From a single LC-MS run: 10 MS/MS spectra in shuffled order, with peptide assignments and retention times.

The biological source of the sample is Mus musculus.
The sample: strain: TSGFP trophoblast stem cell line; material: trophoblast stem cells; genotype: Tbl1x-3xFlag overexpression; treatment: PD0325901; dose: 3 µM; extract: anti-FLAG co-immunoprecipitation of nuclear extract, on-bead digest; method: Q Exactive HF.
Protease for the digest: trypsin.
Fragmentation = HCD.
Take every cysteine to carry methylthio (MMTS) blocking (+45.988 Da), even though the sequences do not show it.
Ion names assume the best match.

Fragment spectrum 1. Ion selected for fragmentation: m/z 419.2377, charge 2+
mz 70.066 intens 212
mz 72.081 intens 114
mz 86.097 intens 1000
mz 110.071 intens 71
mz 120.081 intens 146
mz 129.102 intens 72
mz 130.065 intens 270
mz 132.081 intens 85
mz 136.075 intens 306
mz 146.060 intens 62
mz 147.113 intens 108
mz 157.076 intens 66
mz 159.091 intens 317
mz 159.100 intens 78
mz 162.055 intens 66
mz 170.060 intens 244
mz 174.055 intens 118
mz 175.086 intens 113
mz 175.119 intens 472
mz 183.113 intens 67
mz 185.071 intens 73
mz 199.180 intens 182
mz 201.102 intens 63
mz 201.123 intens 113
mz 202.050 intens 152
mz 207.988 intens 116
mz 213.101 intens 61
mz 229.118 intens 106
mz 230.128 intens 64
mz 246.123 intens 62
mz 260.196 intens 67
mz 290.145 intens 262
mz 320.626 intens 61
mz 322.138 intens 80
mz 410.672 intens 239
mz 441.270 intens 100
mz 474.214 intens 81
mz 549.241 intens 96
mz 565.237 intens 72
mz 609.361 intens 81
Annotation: 147.113: y1 +K; 260.196: y2 +I; 609.361: y5 +VSY; 229.118: b2 +LD; 129.102: y1-18; 201.123: a2; 72.081: Imm-V; 86.097: Imm-L/I; 136.075: Imm-Y
Call: LDVSYIK
Assignment confidence: fairly confident, 90%
Eluted at 80.5 min

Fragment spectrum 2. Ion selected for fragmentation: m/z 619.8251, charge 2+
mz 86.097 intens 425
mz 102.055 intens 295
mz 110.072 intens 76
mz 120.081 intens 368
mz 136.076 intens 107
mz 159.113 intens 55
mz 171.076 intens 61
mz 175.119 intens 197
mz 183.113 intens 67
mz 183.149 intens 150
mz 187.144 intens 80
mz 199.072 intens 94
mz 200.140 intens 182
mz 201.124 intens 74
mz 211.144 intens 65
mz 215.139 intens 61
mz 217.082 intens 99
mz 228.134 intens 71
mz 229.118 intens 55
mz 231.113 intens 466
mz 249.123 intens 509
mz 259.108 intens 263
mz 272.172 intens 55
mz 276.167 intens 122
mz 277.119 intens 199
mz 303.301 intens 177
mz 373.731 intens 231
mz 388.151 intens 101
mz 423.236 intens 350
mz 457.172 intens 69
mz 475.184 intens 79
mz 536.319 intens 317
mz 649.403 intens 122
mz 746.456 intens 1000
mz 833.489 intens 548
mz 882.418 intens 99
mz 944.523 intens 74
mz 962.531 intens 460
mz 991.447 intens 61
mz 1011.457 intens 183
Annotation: 175.119: y1 +R; 276.167: y2 +T; 423.236: y3 +F; 536.319: y4 +L; 649.403: y5 +L; 746.456: y6 +P; 373.731: y6^2; 833.489: y7 +S; 962.531: y8 +E; 277.119: b2 +EF; 944.523: y8-18; 259.108: b2-18; 388.151: b3-18; 475.184: b4-18; 102.055: a1; 249.123: a2; 183.149: internal PL-28; 199.072: internal ES-18; 211.144: internal PL; 217.082: internal ES; 86.097: Imm-L/I; 120.081: Imm-F
Call: EFESPLLFTR
Assignment confidence: confident, 99%
Eluted at 137.3 min

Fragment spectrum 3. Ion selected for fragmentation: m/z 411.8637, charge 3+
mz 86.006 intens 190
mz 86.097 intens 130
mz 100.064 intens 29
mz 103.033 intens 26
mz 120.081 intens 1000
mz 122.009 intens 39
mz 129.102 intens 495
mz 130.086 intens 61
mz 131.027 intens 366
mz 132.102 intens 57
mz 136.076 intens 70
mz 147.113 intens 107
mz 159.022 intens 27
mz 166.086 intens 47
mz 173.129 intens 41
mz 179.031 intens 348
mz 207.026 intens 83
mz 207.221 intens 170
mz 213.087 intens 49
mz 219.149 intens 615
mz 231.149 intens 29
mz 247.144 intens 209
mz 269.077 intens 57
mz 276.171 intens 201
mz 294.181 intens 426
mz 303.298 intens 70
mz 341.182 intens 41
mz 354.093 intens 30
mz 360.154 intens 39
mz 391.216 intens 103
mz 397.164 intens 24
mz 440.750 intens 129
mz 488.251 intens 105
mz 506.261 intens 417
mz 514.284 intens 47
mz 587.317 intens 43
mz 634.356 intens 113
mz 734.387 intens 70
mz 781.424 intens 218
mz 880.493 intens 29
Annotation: 147.113: y1 +K; 294.181: y2 +F; 506.261: y4 +PD; 634.356: y5 +K; 781.424: y6 +F; 391.216: y6^2; 880.493: y7 +V; 440.750: y7^2; 514.284: y8^2 +F; 207.026: b2 +GC; 354.093: b3 +F; 129.102: y1-18; 130.086: y1-17; 276.171: y2-18; 488.251: y4-18; 179.031: a2; 213.087: internal PD; 219.149: internal FV-28; 247.144: internal FV; 341.182: internal KPD; 360.154: internal PDF; 120.081: Imm-F
Call: GCFVFKPDFK
Assignment confidence: confident, 99%
Eluted at 117.9 min

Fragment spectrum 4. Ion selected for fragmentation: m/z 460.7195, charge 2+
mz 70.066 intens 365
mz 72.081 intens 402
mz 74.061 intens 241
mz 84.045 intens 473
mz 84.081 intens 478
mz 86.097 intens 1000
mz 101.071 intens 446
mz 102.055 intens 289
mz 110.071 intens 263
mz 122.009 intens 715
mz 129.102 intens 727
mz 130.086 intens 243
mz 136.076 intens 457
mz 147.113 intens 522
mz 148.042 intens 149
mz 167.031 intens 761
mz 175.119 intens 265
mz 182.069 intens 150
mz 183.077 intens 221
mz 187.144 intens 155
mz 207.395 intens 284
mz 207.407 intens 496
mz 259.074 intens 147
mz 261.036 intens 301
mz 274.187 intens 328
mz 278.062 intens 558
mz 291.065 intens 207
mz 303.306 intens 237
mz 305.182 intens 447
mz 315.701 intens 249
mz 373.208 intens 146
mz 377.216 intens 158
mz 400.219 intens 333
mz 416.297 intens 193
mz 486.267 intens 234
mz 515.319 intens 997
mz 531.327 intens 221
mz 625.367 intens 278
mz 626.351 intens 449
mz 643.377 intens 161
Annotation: 147.113: y1 +K; 305.182: y3 +GT; 515.319: y5 +PI; 643.377: y6 +Q; 278.062: b2 +CQ; 129.102: y1-18; 130.086: y1-17; 625.367: y6-18; 626.351: y6-17; 377.216: y7-18^2; 261.036: b2-17; 122.009: a1; 70.066: Imm-P; 74.061: Imm-T; 84.045: Imm-Q-17; 84.081: Imm-K-17; 86.097: Imm-L/I; 101.071: Imm-Q
Call: CQQPIGTK
Assignment confidence: confident, 98%
Eluted at 35.9 min

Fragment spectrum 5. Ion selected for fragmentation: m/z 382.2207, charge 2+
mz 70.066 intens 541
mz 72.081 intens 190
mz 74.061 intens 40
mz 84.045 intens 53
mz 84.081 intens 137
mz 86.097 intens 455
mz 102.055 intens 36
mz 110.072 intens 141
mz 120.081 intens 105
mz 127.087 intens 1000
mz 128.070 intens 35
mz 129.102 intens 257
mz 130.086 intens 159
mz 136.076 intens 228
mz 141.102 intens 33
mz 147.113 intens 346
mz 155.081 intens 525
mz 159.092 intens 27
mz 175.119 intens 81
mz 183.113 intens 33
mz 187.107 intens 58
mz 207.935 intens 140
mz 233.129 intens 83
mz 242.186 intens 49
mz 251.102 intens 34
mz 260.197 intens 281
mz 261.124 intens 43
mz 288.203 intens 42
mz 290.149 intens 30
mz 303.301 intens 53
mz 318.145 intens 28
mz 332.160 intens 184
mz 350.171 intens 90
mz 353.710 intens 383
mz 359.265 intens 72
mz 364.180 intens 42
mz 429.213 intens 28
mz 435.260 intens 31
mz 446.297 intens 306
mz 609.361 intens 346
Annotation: 147.113: y1 +K; 260.197: y2 +L; 359.265: y3 +V; 446.297: y4 +S; 609.361: y5 +Y; 353.710: y6^2 +P; 155.081: b2 +GP; 318.145: b3 +Y; 129.102: y1-18; 130.086: y1-17; 242.186: y2-18; 127.087: a2; 290.149: a3; 187.107: internal SV; 233.129: internal PY-28; 251.102: internal YS; 261.124: internal PY; 332.160: internal YSV-18; 350.171: internal YSV; 70.066: Imm-P; 72.081: Imm-V; 84.081: Imm-K-17; 86.097: Imm-L/I; 136.076: Imm-Y
Call: GPYSVLK
Assignment confidence: confident, 99%
Eluted at 56.6 min

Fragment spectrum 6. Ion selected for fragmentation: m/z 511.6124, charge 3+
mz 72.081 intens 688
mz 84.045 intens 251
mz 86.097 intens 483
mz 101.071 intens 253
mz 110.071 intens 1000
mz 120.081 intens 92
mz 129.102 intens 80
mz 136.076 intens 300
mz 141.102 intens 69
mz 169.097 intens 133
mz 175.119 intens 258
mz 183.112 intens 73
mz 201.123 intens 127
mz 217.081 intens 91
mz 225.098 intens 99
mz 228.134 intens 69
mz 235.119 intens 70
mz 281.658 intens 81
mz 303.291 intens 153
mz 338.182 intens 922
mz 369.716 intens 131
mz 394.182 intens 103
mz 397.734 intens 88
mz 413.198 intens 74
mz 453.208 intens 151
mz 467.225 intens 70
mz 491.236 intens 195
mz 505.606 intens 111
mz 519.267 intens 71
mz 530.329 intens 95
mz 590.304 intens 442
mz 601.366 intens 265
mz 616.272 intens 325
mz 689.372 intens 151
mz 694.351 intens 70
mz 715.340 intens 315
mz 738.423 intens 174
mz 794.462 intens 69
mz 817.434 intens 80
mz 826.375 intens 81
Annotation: 175.119: y1 +R; 530.329: y4 +ELL; 601.366: y5 +A; 738.423: y6 +H; 369.716: y6^2; 225.098: b2 +HS; 467.225: b4 +EL; 694.351: b6 +IN; 689.372: y12-18^2; 505.606: precursor-18^3; 84.045: Imm-E-18; 86.097: Imm-L/I; 110.071: Imm-H
Call: HSELINTHAELLR
Assignment confidence: confident, 99%
Probable co-eluting peptide: VPHNAAVQVYDYR (3+, m/z 511.26): 338.182: y2; 453.208: y3; 519.267: b5; 590.304: b6; 616.272: y4; 715.340: y5; 817.434: b8
Eluted at 67.8 min

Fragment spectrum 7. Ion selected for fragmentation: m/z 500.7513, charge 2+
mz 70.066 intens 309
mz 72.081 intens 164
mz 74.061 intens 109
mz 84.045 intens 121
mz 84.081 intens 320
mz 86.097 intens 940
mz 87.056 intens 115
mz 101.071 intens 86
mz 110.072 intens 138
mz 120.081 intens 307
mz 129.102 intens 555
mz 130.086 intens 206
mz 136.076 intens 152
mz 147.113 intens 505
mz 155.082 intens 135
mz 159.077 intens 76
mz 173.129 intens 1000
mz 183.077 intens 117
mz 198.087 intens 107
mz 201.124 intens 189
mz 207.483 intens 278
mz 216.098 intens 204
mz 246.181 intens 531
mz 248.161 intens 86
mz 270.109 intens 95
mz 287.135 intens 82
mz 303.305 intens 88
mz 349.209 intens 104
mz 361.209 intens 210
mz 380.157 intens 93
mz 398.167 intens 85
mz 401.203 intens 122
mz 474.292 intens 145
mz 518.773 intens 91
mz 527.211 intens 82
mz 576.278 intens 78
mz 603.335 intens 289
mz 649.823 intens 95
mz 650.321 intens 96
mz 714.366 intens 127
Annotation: 147.113: y1 +K; 246.181: y2 +V; 361.209: y3 +D; 474.292: y4 +L; 603.335: y5 +E; 183.077: b2 +(pyro)-QA; 270.109: b3 +S; 398.167: b4 +Q; 527.211: b5 +E; 129.102: y1-18; 130.086: y1-17; 714.366: y6-17; 401.203: y7-17^2; 380.157: b4-18; 84.045: a1; 155.082: a2; 159.077: internal AS; 198.087: internal SQ-18; 216.098: internal SQ; 287.135: internal ASQ; 72.081: Imm-V; 84.081: Imm-K-17; 86.097: Imm-L/I; 101.071: Imm-Q
Call: (pyro)-QASQELDVK
Assignment confidence: confident, 99%
Eluted at 75.4 min

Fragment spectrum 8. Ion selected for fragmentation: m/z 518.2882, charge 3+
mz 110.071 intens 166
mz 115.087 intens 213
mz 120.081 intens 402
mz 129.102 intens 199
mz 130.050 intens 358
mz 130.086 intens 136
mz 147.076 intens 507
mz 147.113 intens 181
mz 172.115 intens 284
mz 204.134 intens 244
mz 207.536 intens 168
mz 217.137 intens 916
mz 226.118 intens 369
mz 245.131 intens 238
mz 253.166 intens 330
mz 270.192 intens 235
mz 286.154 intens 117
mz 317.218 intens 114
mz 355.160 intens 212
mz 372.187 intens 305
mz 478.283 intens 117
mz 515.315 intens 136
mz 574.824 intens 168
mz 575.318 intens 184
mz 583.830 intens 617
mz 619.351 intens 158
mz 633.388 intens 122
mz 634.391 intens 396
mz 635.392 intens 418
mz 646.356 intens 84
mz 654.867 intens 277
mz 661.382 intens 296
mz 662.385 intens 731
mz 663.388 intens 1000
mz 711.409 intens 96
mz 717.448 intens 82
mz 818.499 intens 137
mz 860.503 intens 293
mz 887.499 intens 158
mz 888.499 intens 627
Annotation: 147.113: y1 +K; 204.134: y2 +G; 317.218: y3 +L; 717.448: y7; 818.499: y8 +T; 478.283: y9^2 +H; 583.830: y11^2 +PN; 619.351: y12^2 +A; 654.867: y13^2 +A; 711.409: y14^2 +L; 245.131: b2 +ML; 129.102: y1-18; 130.086: y1-17; 574.824: y11-18^2; 575.318: y11-17^2; 646.356: y13-17^2; 217.137: a2; 110.071: Imm-H
Call: MLAAPNHTSLSILGK
Assignment confidence: confident, 99%
Eluted at 96.7 min

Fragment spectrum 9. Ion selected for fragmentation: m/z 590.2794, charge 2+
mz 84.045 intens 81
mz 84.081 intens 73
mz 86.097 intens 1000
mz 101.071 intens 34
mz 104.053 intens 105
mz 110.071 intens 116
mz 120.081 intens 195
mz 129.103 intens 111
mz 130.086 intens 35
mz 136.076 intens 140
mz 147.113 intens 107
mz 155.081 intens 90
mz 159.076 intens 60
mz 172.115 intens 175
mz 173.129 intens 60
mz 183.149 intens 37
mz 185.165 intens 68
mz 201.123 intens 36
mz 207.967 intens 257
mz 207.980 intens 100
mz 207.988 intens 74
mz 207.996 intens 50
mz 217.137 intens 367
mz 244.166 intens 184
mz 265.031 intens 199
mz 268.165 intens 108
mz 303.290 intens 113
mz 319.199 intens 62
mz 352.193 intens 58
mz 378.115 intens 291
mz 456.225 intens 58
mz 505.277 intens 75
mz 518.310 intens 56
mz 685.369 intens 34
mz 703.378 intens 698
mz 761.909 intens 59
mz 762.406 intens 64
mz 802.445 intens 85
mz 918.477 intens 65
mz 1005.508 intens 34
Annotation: 147.113: y1 +K; 319.199: y3 +AT; 505.277: y4 +W; 703.378: y6 +PT; 352.193: y6^2; 802.445: y7 +V; 265.031: b2 +CD; 378.115: b3 +L; 129.103: y1-18; 130.086: y1-17; 685.369: y6-18; 456.225: internal PTWA; 84.081: Imm-K-17; 86.097: Imm-L/I
Call: CDLVPTWATK
Assignment confidence: confident, 99%
Eluted at 133.9 min

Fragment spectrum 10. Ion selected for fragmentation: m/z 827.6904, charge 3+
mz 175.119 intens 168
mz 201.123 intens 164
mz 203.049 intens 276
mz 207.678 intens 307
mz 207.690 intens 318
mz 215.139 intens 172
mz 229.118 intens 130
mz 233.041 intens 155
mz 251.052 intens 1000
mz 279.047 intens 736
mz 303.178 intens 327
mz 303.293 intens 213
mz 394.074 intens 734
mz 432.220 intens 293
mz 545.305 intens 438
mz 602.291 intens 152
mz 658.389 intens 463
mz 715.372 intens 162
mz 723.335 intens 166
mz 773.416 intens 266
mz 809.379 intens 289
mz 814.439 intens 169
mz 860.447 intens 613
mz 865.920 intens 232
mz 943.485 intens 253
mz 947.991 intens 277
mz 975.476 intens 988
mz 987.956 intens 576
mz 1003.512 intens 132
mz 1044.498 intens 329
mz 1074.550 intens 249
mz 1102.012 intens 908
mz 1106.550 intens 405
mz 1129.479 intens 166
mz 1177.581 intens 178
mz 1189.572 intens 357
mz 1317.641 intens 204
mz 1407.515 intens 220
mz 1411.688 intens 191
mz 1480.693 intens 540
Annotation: 175.119: y1 +R; 303.178: y2 +Q; 432.220: y3 +E; 545.305: y4 +L; 658.389: y5 +L; 773.416: y6 +D; 860.447: y7 +S; 975.476: y8 +D; 1074.550: y9 +V; 1189.572: y10 +D; 1480.693: y12 +YQ; 809.379: y13^2 +H; 865.920: y14^2 +L; 987.956: y16^2 +DE; 1044.498: y17^2 +L; 1102.012: y18^2 +D; 279.047: b2 +CE; 394.074: b3 +D; 1407.515: b11; 251.052: a2; 201.123: internal DL-28; 229.118: internal DL
Call: CEDLDELHYQDVDSDLLEQR
Assignment confidence: confident, 99%
Eluted at 140.6 min